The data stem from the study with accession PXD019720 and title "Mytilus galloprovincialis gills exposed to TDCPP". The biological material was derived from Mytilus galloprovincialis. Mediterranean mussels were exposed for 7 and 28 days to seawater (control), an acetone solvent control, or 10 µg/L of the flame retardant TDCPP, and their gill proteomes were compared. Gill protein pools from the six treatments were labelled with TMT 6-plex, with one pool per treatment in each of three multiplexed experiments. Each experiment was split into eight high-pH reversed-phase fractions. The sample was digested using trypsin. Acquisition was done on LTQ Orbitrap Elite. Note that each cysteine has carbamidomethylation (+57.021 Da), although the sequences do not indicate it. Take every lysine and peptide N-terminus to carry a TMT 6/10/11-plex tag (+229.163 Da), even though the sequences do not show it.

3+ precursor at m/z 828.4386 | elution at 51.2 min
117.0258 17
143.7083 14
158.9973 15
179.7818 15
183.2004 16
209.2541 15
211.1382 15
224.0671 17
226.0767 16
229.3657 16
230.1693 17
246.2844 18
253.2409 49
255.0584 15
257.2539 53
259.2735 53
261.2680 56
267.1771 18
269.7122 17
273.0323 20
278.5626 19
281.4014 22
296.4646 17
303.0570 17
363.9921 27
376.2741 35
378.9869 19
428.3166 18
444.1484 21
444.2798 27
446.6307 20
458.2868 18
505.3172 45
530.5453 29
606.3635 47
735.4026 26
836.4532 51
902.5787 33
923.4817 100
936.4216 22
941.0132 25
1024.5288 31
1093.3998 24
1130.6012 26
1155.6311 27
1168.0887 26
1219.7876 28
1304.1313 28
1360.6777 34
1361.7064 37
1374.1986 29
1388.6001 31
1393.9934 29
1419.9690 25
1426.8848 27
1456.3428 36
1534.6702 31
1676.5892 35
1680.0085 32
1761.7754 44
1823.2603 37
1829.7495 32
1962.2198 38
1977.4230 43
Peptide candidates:
1) TRPTQTGTGSGSVTSTETEK: 0.90
Mods: only the fixed ones
Elemental formula: C96[13C]8H177N27[15N]2O40
Calculated mass: 2482.2917 Da
Precursor error: +0.9 ppm
Intensity explained: 19%
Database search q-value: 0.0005
Source protein: Uncharacterized protein (MGAL_10B054671, A0A8B6E647)
Residues: 1099-1118
Neutral mass: 2482.294 Da
Fragment assignments:
376.2741 y1
505.3172 y2
606.3635 y3
735.4026 y4
836.4532 y5
923.4817 y6
1024.5288 y7
230.1693 intact tag